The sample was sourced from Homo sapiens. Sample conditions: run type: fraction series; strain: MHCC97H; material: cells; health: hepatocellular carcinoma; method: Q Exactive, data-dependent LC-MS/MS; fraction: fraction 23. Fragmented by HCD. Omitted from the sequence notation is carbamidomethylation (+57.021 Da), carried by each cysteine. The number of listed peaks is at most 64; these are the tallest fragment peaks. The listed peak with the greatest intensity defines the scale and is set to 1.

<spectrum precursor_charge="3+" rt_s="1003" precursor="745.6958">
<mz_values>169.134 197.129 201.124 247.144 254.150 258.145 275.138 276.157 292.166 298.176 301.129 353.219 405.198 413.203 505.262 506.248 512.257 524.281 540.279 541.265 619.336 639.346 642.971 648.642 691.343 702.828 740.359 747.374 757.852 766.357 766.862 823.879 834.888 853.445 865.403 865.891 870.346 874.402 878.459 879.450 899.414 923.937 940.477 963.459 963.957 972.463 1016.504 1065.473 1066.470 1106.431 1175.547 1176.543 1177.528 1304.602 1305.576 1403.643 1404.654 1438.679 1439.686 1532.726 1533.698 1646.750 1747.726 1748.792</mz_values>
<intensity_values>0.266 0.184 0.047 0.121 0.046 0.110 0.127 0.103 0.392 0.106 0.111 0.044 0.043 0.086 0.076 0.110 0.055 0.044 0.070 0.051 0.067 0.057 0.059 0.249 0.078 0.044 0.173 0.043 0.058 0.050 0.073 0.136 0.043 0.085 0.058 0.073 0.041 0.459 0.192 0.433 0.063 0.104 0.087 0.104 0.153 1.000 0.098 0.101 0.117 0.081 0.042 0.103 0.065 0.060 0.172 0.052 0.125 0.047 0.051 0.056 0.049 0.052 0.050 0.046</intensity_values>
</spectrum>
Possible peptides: {"YKPVTNQVECHPYLTQ[+0.9840]EK": 0.99}
Chemical formula: C99H151N25O32S | Share of listed intensity explained: 70%
Explained peaks: 169.134 -> int PV-CO, 197.129 -> int PV, 201.124 -> int VT, 258.145 -> y2-H2O+, 275.138 -> b2-NH3+, 276.157 -> y2+, 292.166 -> b2+, 298.176 -> int PVT, 405.198 -> y3+, 506.248 -> y4+, 540.279 -> int PVTNQ, 619.336 -> y5+, 639.346 -> int PVTNQV, 648.642 -> y16+++, 691.343 -> y17+++, 702.828 -> y11++, 757.852 -> y12-H2O++, 766.862 -> y12++, 823.879 -> y13++, 865.403 -> y14-H2O++, 865.891 -> y14-NH3++, 874.402 -> y14++, 879.450 -> y7+, 923.937 -> y15++, 963.459 -> y16-H2O++, 963.957 -> y16-NH3++, 972.463 -> y16++, 1016.504 -> y8+, 1176.543 -> y9+, 1305.576 -> y10+, 1404.654 -> y11+, 1532.726 -> y12+, 1646.750 -> y13+